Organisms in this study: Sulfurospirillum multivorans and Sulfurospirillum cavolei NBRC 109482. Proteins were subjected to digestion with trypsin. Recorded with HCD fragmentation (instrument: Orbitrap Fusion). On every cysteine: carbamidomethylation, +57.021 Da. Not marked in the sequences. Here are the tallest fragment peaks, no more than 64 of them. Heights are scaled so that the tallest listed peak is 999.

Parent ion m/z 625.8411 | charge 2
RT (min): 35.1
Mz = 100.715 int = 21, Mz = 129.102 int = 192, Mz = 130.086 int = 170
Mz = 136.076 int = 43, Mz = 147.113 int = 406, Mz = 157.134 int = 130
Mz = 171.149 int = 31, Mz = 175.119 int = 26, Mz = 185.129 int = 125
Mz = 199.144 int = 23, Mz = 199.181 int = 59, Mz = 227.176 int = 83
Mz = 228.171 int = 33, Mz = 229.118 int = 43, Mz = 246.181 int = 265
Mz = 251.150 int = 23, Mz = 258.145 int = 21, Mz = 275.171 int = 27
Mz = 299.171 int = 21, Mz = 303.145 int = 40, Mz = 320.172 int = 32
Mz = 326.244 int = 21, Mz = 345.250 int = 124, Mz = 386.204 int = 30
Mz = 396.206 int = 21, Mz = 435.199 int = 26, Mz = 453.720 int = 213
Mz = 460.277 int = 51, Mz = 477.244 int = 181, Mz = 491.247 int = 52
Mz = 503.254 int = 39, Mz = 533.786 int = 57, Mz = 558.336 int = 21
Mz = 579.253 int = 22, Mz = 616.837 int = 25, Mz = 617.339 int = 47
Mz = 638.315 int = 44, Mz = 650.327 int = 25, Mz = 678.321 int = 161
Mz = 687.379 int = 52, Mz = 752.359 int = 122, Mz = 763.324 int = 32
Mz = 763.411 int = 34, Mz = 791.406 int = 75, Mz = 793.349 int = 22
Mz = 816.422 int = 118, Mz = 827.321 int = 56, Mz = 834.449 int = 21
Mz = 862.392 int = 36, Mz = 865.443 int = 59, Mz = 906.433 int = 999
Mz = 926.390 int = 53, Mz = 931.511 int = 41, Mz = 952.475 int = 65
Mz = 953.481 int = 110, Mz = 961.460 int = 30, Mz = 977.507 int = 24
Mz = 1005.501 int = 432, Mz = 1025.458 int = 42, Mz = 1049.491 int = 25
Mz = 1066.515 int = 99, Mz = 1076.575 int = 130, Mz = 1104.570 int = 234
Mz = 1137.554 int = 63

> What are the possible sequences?
1) YRDGSVIDVVK, 99%

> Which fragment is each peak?
129.102 → y(1)-H2O
130.086 → y(1)-NH3
136.076 → immonium Y
147.113 → y(1)
171.149 → internal VV-CO
199.144 → internal VV
228.171 → y(2)-H2O
229.118 → internal ID
246.181 → y(2)
303.145 → b(2)-NH3
320.172 → b(2)
345.250 → y(3)
396.206 → b(7)++
435.199 → b(3)
453.720 → b(8)++
460.277 → y(4)
503.254 → b(9)++
579.253 → b(5)
616.837 → precursor-H2O++
650.327 → a(6)
678.321 → b(6)
763.411 → a(7)
791.406 → b(7)
906.433 → b(8)
931.511 → y(9)
977.507 → a(9)
1005.501 → b(9)
1076.575 → a(10)
1104.570 → b(10)
Probable second peptide in the scan: IANSLNFSEQK/2 at m/z 625.82, with b(2) 185.129, y(2) 275.171, b(3) 299.171, b(4) 386.204, y(4) 491.247, y(5) 638.315, y(6) 752.359, y(7) 865.443, y(8) 952.475, y(9) 1066.515, y(10) 1137.554